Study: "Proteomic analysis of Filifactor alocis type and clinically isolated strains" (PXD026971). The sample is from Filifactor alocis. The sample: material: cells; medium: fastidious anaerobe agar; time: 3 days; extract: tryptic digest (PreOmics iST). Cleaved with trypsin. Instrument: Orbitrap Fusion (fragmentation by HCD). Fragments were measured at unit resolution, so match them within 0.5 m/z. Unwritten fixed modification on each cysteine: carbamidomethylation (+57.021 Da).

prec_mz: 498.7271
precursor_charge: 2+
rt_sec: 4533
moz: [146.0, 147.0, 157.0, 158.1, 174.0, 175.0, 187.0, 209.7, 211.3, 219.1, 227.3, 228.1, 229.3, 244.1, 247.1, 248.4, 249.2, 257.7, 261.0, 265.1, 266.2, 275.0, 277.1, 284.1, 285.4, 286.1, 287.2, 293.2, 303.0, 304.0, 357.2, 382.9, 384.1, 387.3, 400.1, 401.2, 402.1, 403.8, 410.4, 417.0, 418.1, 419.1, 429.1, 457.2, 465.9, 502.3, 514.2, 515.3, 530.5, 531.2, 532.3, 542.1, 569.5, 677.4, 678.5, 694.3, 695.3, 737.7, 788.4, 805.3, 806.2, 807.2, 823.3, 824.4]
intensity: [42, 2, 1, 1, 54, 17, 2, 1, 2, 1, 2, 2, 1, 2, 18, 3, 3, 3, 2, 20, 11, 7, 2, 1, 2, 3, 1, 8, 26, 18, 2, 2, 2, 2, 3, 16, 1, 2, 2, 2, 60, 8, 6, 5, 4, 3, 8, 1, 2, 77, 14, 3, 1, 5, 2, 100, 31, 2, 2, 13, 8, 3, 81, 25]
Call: [+42.0106]-MEYLNER
Chance of being right: 0.99
Next best: nothing close
Matched intensity: 80%; Cleavages seen: 6 of 6; Protein's organism: Filifactor alocis
Annotated peaks: 146.0 a1; 174.0 b1; 175.0 y1; 275.0 a2; 286.1 y2-H2O; 303.0 b2; 304.0 y2; 400.1 y3-H2O; 401.2 y3-NH3; 402.1 y3-NH3 13C; 418.1 y3; 419.1 y3 13C; 465.9 b3; 514.2 y4-NH3; 515.3 y4-NH3 13C; 531.2 y4; 532.3 y4 13C; 694.3 y5; 695.3 y5 13C; 805.3 y6-H2O or b6-NH3; 823.3 y6; 824.4 y6 13C